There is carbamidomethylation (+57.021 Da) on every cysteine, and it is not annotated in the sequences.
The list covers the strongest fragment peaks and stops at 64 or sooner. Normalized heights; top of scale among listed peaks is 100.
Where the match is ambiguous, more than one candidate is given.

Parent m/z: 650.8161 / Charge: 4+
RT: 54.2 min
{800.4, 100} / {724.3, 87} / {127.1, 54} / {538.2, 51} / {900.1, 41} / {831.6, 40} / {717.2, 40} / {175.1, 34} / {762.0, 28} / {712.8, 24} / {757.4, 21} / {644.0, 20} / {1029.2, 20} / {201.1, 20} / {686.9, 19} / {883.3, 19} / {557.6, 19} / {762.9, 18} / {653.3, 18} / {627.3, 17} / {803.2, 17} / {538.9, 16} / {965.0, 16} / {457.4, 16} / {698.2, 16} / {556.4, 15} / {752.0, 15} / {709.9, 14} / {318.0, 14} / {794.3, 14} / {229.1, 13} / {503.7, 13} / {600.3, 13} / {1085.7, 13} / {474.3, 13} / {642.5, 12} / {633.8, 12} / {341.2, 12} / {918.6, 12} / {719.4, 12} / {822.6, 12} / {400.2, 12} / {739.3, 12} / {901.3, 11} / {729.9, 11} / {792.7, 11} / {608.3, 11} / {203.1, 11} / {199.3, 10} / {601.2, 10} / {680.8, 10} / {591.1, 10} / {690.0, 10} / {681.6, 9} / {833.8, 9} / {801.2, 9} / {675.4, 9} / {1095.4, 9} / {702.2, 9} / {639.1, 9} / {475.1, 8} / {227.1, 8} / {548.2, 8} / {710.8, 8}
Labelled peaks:
ion	m/z
y8++	538.2
y11++	709.9
y13++	803.2
y14++	831.6
y15++	900.1
y17++	1029.2
y18++	1085.7
y18+++	724.3
y19+++	762.0
y20+++	800.4
b2	203.1
b3	318.0
a2	175.1
First choice: AMDILEEHGSVDLDEREATWRK (prob. 0.90)
Modified residues: none
Precursor mass error: +0.6 ppm
Matched intensity: 39%
Bond coverage: 9 of 21
Neutral mass: 2599.235 Da
Order taken from the database: A1-M2, S10-V11, D12-D14, E15-K22

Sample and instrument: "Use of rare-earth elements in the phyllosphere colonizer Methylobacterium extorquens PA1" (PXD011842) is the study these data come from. The sample is from Methylorubrum extorquens PA1. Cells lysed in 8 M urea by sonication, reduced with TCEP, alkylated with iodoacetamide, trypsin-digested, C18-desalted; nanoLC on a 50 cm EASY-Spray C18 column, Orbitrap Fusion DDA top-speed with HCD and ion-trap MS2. Sample details: strain: PA1; material: bacterial cells; setting: in planta (Arabidopsis thaliana phyllosphere). Proteins were digested with trypsin. Peptides were fragmented with HCD and the spectra were recorded on Orbitrap Fusion. Fragments were measured at unit resolution, so match them within 0.5 m/z.